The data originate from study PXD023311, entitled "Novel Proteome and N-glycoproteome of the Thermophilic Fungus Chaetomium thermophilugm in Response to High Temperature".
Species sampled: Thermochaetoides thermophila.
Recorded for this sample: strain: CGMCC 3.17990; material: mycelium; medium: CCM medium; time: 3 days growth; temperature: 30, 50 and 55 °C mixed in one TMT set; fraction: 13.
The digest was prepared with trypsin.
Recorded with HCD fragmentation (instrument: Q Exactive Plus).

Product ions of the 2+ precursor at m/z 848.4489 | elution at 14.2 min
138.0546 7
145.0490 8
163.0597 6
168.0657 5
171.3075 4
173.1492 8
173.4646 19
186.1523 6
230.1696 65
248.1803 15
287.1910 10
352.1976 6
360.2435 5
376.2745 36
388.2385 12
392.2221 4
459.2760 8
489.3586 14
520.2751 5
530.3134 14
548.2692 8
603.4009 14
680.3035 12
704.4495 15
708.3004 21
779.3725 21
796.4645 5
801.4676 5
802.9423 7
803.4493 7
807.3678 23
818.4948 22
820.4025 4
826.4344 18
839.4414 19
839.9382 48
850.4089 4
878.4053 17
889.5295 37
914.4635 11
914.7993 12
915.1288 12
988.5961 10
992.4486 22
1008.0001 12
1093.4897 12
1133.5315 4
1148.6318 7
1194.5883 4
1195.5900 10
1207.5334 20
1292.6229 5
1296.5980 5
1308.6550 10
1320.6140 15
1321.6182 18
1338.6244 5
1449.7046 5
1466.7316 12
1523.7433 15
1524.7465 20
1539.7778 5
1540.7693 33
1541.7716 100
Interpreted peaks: 376.2745 y1; 489.3586 y2; 603.4009 y3; 704.4495 y4; 818.4948 y5; 889.5295 y6; 988.5961 y7; 1148.6318 y8; 1308.6550 y9; 287.1910 b1; 388.2385 b2; 548.2692 b3; 708.3004 b4; 807.3678 b5; 878.4053 b6; 992.4486 b7; 1093.4897 b8; 1207.5334 b9; 1320.6140 b10; 801.4676 y5-NH3; 360.2435 a2; 520.2751 a3; 680.3035 a4; 779.3725 a5; 850.4089 a6; 1292.6229 a10; 839.4414 p-H2O++; 839.9382 p-NH3++; 230.1696 intact tag; 1321.6182 b10 iso1
Hits:
1. (tmt)-GTC(cam)C(cam)VANTNLK(tmt): very high
Molecular formula: C64[13C]8H124N18[15N]2O22S2 | Calculated mass: 1694.8850 Da | Mass error: -1.0 ppm | Bonds covered: 10 of 10 | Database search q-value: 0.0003 | Source protein: Uncharacterized protein (CTHT_0073910, G0SHZ3) | Protein's organism: Chaetomium thermophilum | Measured neutral mass: 1694.883 Da | Order not fixed by the main ion series: none